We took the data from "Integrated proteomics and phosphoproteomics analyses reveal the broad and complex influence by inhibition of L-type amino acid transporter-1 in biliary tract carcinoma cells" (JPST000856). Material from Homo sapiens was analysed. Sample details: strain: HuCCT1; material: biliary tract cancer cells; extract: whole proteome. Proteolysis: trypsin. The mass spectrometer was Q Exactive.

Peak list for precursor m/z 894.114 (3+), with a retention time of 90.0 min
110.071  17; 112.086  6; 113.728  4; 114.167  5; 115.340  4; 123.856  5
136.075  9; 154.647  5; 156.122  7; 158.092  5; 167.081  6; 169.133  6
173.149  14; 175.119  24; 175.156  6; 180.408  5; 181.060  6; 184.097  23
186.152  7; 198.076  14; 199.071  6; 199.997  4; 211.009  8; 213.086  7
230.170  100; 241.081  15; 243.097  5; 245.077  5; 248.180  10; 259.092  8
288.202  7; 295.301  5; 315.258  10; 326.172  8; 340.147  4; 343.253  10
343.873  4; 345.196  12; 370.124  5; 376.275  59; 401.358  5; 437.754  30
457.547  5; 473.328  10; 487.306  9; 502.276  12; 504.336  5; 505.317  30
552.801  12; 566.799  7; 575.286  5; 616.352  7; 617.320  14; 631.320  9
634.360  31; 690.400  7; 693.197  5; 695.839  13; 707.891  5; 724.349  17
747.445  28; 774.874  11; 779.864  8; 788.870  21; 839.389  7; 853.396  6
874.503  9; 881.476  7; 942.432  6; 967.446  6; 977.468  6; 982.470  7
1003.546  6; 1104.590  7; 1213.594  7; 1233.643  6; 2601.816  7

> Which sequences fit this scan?
1) [TMT6plex]-DK[TMT6plex]GDEEEEGEEK[Succinyl]LEEK[TMT6plex], 90%

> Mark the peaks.
376.275 is y1, 505.317 is y2, 634.360 is y3, 747.445 is y4, 1104.590 is y6, 552.801 is y6++, 1233.643 is y7, 617.320 is y7++, 774.874 is y10++, 839.389 is y11++, 345.196 is b1, 874.503 is b4, 437.754 is b4++, 1003.546 is b5, 502.276 is b5++, 566.799 is b6++, 631.320 is b7++, 695.839 is b8++, 724.349 is b9++, 788.870 is b10++, 853.396 is b11++, 967.446 is b12++, 487.306 is y2-H2O, 616.352 is y3-H2O, 779.864 is b10-H2O++, 241.081 is internal EE-H2O, 245.077 is internal DE, 259.092 is internal EE, 230.170 is tag ion

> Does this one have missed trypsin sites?
Missed cleavage count: 1; located after K2.

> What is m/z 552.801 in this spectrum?
Identity of m/z 552.801: y6++ - the last 6 residues (EKLEEK), charge 2+.

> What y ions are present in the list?
y1, y2, y3, y4, y6, y7, y10 and y11.